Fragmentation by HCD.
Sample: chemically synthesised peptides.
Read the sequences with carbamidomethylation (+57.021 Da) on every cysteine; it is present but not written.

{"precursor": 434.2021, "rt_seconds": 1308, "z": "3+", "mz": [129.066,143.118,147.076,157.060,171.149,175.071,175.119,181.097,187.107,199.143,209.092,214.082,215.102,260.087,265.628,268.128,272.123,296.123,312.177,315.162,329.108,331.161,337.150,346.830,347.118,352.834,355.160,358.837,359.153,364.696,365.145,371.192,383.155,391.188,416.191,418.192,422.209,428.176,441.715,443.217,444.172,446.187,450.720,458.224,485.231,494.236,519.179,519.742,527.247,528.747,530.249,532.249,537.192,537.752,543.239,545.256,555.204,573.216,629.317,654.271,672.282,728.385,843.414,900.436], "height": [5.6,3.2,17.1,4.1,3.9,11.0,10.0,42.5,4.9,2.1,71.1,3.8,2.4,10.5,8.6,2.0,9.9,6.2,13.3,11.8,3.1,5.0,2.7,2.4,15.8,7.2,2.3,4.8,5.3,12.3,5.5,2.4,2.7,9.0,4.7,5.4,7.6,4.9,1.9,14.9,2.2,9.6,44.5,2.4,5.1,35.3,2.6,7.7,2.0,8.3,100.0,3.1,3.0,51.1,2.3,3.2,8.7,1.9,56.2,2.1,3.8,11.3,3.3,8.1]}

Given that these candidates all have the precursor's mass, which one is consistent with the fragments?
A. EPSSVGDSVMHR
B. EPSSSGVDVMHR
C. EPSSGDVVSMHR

Answer: C

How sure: 0.99
Peaks accounted for: internal SS-CO = 147.08, internal SS-H2O = 157.06, internal VV-CO = 171.15, internal SS = 175.07, y_1 = 175.12, internal VS = 187.11, internal VV = 199.14, b_2-H2O = 209.09, internal DV = 215.10, internal SGD = 260.09, y_4^2 = 265.63, internal PSS = 272.12, b_3-H2O = 296.12, y_2 = 312.18, y_5^2 = 315.16, internal SSGD = 347.12, y_10^3 = 358.84, internal SGDV = 359.15, y_6^2 = 364.70, internal GDVV = 371.19, b_4-H2O = 383.16, y_11^3 = 391.19, y_7^2 = 422.21, y_8-H2O^2 = 441.72, y_3 = 443.22, internal PSSGD = 444.17, y_8^2 = 450.72, y_9-H2O^2 = 485.23, y_9^2 = 494.24, y_10-H2O^2 = 528.75, y_4 = 530.25, y_10^2 = 537.75, internal PSSGDV = 543.24, b_6-H2O = 555.20, b_6 = 573.22, y_5 = 629.32, b_7-H2O = 654.27, b_7 = 672.28, y_6 = 728.39, y_7 = 843.41, y_8 = 900.44